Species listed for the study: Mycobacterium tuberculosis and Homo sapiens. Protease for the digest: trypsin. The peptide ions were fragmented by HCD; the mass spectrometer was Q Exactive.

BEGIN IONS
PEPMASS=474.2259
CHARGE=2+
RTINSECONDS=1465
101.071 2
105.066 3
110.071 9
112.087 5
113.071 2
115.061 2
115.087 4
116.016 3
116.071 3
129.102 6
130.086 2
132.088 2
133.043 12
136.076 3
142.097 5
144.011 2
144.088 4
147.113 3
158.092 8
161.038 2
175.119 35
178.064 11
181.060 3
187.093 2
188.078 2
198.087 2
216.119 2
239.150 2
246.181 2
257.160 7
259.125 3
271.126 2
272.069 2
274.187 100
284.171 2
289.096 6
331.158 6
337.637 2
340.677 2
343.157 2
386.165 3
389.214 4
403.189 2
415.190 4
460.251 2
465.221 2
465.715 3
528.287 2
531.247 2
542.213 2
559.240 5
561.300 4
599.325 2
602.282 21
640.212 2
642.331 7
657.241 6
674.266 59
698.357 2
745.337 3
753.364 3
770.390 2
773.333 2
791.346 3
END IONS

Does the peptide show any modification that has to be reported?
Yes, this peptide carries carbamidomethylation on C1.

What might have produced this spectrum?
C(cam)QNRDVR [95%]

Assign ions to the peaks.
imm(Q) 101.07, imm(R-17) 112.09, a1 133.04, y1-17 158.09, y1 175.12, y2-17 257.16, b2-17 272.07, y2 274.19, b2 289.10, b5^2 337.64, y3 389.21, parent-18^2 465.22, parent-17^2 465.72, y4-17 528.29, a4 531.25, b4-17 542.21, b4 559.24, y5-17 642.33, b5-17 657.24, b5 674.27, a6 745.34, y6-17 770.39, b6 773.33

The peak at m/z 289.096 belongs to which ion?
The peak at m/z 289.096 belongs to b2, i.e. the first 2 residues (CQ), charge 1+.

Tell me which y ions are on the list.
y1, y2 and y3.

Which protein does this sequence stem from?
Lysozyme C (LYZ, P61626, Homo sapiens), residues 134 to 140.